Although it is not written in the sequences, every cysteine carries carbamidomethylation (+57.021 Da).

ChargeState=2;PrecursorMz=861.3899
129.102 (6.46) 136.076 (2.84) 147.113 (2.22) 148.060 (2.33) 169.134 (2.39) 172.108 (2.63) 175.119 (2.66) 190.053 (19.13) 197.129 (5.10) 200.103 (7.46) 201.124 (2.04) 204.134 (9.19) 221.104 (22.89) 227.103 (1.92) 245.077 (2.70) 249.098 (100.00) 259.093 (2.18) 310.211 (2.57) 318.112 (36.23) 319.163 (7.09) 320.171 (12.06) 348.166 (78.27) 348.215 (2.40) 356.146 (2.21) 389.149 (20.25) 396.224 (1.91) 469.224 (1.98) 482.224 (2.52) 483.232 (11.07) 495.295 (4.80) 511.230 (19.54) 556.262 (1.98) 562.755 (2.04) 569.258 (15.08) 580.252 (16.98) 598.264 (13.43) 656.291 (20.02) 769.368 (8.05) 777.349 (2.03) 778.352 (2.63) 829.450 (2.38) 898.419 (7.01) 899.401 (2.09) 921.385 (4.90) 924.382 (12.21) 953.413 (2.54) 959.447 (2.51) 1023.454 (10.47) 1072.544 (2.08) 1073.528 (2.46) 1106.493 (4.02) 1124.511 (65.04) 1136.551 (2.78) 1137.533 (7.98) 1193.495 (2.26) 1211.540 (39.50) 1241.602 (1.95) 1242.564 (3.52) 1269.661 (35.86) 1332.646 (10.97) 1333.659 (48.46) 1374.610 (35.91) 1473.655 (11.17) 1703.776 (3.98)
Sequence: [-17.0265]-QHVYSPEELSSYDGK (0.99)
Modified residues: cyclisation to pyroglutamate on the N-terminus | Formula: C76H108N18O28 | Theoretical neutral mass: 1720.7580 Da | Error: +4.2 ppm | Intensity explained: 66% | Backbone bonds with an ion: 12 of 14 | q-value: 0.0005 | Protein: chitin synthase (SMACR_01800, A0A8S9A744) | Location: 936-950 | Protein's organism: Sordaria macrospora
Ion assignments: y1-H2O = 129.10; immonium Y = 136.08; y1 = 147.11; int(LS) = 201.12; y2 = 204.13; a2 = 221.10; int(PE) = 227.10; b2 = 249.10; int(EE) = 259.09; y3 = 319.16; a3 = 320.17; b3 = 348.17; int(PEE) = 356.15; y4 = 482.22; a4 = 483.23; b4 = 511.23; int(PEELS) = 556.26; y10(2+) = 562.76; y5 = 569.26; b5-H2O = 580.25; b5 = 598.26; y6 = 656.29; y7 = 769.37; y8 = 898.42; b8 = 953.41; y10-H2O = 1106.49; y10 = 1124.51; y11 = 1211.54; y12 = 1374.61; y13 = 1473.66

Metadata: Species of origin: Sordaria macrospora. Experimental condition: material: mycelium; medium: biomalt maize medium (BMM), liquid; time: 3 days growth; extract: anti-TagRFP-T pulldown, in-gel tryptic digest. The protease used was trypsin. The instrument used was Q Exactive HF. Fragment peaks have been charge-reduced to 1+ wherever their charge could be determined.